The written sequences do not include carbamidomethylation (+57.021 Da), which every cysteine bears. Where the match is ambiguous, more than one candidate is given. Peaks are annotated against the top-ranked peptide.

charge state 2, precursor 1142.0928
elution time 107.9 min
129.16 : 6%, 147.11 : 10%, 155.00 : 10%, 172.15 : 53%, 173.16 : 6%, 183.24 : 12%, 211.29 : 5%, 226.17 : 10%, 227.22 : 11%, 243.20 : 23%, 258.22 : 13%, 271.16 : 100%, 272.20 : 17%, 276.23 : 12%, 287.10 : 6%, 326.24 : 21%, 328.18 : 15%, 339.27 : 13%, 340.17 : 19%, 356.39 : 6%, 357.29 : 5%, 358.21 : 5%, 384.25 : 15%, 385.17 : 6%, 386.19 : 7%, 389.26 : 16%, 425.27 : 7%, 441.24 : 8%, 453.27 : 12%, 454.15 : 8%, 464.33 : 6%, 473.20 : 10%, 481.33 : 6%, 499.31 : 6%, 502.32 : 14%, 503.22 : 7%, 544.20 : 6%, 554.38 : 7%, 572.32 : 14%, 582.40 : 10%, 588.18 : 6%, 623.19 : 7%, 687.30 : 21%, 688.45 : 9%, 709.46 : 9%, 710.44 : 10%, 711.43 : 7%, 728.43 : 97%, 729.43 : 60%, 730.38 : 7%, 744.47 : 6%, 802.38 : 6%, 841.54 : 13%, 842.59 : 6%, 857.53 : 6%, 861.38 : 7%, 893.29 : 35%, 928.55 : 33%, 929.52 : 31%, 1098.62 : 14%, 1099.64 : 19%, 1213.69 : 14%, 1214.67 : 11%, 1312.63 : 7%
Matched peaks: 147.11 -> y1 +K; 276.23 -> y2 +E; 389.26 -> y3 +L; 502.32 -> y4 +L; 728.43 -> y6 +PE; 841.54 -> y7 +L; 928.55 -> y8 +S; 1098.62 -> y10 +GI; 1213.69 -> y11 +D; 1312.63 -> y12 +V; 893.29 -> y16++; 172.15 -> b2 +GN; 271.16 -> b3 +V; 384.25 -> b4 +I; 499.31 -> b5 +D; 709.46 -> b7 +PL; 129.16 -> y1-H2O; 258.22 -> y2-H2O; 710.44 -> y6-H2O; 155.00 -> b2-NH3; 481.33 -> b5-H2O; 243.20 -> a3; 356.39 -> a4; 729.43 -> y6 iso1; 842.59 -> y7 iso1; 1214.67 -> y11 iso1
Likeliest peptide: GNVIDPLDM(+15.99)VDGISLPELLEK, probability 99%
Chemical formula: C100H167N23O35S; Calculated mass: 2282.1716 Da; Precursor mass error: -0.2 ppm; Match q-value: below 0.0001; Neutral mass: 2282.171 Da; Order not fixed by the main ion series: G1-N2, P6-L7, D8-M9, G12-I13, P16-E17

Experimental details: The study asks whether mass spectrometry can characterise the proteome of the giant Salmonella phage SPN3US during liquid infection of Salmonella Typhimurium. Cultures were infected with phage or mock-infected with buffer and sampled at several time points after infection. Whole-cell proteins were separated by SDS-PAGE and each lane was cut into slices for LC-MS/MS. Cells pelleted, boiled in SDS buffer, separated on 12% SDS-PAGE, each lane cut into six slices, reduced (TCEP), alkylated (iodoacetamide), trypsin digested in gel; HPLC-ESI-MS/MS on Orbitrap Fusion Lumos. The sample: organism: Salmonella enterica serovar Typhimurium; material: cells; medium: M9CA medium with glucose. Proteolytic enzyme: trypsin. Acquisition instrument: Orbitrap Fusion Lumos. Low-resolution MS/MS; allow 0.5 m/z on fragment masses.